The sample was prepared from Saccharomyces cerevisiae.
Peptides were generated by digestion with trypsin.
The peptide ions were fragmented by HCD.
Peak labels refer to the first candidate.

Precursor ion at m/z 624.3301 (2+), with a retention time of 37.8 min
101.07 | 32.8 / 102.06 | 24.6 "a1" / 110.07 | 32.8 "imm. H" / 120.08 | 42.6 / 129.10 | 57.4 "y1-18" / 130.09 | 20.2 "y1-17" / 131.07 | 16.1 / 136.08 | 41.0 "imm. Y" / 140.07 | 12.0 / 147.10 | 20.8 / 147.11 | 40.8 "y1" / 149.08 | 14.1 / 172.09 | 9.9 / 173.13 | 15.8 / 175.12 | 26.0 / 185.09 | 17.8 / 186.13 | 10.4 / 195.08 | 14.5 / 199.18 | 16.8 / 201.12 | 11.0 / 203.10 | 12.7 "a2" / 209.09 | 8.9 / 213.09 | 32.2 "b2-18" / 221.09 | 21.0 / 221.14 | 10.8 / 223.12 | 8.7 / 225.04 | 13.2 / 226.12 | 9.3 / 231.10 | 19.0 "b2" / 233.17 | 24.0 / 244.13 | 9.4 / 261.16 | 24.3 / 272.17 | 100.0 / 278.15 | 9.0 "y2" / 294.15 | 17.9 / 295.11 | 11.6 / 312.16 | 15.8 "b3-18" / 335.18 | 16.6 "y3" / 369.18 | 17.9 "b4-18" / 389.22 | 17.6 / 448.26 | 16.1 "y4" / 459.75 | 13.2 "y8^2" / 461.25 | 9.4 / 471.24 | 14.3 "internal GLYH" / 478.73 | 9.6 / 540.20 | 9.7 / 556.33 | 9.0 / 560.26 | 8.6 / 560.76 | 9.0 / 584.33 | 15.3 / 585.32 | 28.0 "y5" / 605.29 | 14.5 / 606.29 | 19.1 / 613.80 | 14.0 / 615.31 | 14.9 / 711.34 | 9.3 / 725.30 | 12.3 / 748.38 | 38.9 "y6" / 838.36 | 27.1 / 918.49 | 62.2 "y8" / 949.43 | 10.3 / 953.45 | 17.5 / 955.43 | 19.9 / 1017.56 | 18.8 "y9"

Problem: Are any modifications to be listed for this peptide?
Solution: No, nothing to report.

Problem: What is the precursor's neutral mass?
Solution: 1246.646 Da, from (m/z − 1.00728) × 2.

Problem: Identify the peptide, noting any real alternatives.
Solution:
* ETVGLYHLGMK - high

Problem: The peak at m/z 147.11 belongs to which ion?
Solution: The peak at m/z 147.11 is y1: the last residue (K), charge 1+.

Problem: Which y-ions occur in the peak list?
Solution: y1, y2, y3, y4, y5, y6, y8 and y9.